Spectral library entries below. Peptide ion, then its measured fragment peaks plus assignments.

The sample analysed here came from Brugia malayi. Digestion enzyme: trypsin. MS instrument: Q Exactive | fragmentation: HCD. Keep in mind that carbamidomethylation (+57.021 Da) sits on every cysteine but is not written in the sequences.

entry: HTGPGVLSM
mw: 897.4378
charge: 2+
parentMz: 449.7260
peaks:
- mz: 101.071
  intensity: 7
- mz: 102.055
  intensity: 9
- mz: 104.053
  intensity: 29
  annotation: "imm(M)"
- mz: 107.049
  intensity: 5
- mz: 110.071
  intensity: 76
  annotation: "imm(H)"
- mz: 119.049
  intensity: 7
- mz: 120.081
  intensity: 30
- mz: 122.071
  intensity: 6
- mz: 127.086
  intensity: 6
  annotation: "int(GP-28)"
- mz: 129.065
  intensity: 6
- mz: 129.102
  intensity: 37
- mz: 130.086
  intensity: 14
- mz: 133.032
  intensity: 29
- mz: 136.075
  intensity: 52
- mz: 141.065
  intensity: 5
- mz: 143.081
  intensity: 20
- mz: 143.118
  intensity: 6
- mz: 147.112
  intensity: 14
- mz: 150.058
  intensity: 100
  annotation: "y1"
- mz: 155.081
  intensity: 13
  annotation: "int(GP)"
- mz: 157.133
  intensity: 6
- mz: 158.092
  intensity: 6
- mz: 164.118
  intensity: 16
- mz: 166.097
  intensity: 17
- mz: 167.092
  intensity: 9
- mz: 171.076
  intensity: 6
- mz: 172.108
  intensity: 9
- mz: 173.128
  intensity: 10
  annotation: "int(LS-28)"
- mz: 175.118
  intensity: 15
- mz: 182.128
  intensity: 6
- mz: 183.113
  intensity: 14
  annotation: "int(LS-18)"
- mz: 183.149
  intensity: 6
- mz: 189.086
  intensity: 8
- mz: 190.053
  intensity: 5
- mz: 191.084
  intensity: 13
- mz: 194.092
  intensity: 7
- mz: 195.087
  intensity: 12
- mz: 197.128
  intensity: 11
- mz: 200.139
  intensity: 6
- mz: 201.123
  intensity: 10
  annotation: "int(LS)"
- mz: 211.118
  intensity: 7
  annotation: "a2"
- mz: 212.102
  intensity: 8
  annotation: "int(GPG)"
- mz: 215.139
  intensity: 5
- mz: 219.079
  intensity: 7
  annotation: "y2-18"
- mz: 221.103
  intensity: 8
  annotation: "b2-18"
- mz: 223.107
  intensity: 10
- mz: 226.154
  intensity: 8
- mz: 234.098
  intensity: 12
- mz: 237.090
  intensity: 64
  annotation: "y2"
- mz: 239.113
  intensity: 35
  annotation: "b2"
- mz: 254.150
  intensity: 9
  annotation: "int(PGV)"
- mz: 283.176
  intensity: 10
- mz: 432.197
  intensity: 12
  annotation: "b5-18"
- mz: 458.270
  intensity: 6
- mz: 503.269
  intensity: 15
- mz: 521.281
  intensity: 21
  annotation: "a6"
- mz: 531.266
  intensity: 29
  annotation: "b6-18"
- mz: 549.277
  intensity: 47
  annotation: "b6"
- mz: 634.366
  intensity: 11
  annotation: "a7"
- mz: 644.350
  intensity: 14
  annotation: "b7-18"
- mz: 647.375
  intensity: 5
- mz: 662.360
  intensity: 27
  annotation: "b7"
- mz: 731.378
  intensity: 7
  annotation: "b8-18"
- mz: 749.393
  intensity: 10
  annotation: "b8"
Estimated confidence: 98%